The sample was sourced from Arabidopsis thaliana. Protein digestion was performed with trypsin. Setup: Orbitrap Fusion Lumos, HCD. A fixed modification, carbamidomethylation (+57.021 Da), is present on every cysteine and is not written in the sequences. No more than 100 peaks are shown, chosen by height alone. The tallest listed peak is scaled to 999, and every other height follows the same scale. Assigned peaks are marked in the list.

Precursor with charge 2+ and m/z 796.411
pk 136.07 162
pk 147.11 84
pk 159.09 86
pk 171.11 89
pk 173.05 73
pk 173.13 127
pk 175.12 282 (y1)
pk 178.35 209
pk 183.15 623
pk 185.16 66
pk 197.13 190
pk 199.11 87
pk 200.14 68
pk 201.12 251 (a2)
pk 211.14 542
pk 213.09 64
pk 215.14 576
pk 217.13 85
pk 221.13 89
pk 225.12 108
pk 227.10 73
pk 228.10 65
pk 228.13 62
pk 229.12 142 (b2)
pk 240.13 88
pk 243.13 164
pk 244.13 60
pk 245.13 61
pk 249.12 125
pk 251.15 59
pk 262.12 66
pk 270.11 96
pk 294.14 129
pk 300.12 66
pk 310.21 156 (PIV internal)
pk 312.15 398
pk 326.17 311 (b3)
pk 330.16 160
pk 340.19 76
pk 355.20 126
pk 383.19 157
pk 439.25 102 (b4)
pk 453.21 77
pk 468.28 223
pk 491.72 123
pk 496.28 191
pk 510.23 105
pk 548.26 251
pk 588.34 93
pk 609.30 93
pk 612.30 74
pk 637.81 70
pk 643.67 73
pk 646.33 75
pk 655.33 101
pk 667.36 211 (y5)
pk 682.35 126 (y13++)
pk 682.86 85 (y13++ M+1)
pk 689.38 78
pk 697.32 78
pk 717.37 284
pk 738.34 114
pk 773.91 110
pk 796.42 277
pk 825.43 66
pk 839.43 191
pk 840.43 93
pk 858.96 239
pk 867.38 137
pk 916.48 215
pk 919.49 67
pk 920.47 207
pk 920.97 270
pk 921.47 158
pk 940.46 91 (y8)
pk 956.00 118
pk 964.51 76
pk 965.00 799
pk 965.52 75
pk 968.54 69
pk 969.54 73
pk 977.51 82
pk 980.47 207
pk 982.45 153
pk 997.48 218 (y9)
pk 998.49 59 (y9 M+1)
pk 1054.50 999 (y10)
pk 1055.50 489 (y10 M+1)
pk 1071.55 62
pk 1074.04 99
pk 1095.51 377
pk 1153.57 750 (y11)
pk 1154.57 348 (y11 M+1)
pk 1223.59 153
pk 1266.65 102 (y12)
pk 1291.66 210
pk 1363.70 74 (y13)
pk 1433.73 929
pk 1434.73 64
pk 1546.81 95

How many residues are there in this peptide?
The peptide is 15 residues long.

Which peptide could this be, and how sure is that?
DLPIVGGTGDFIMTR - 0.99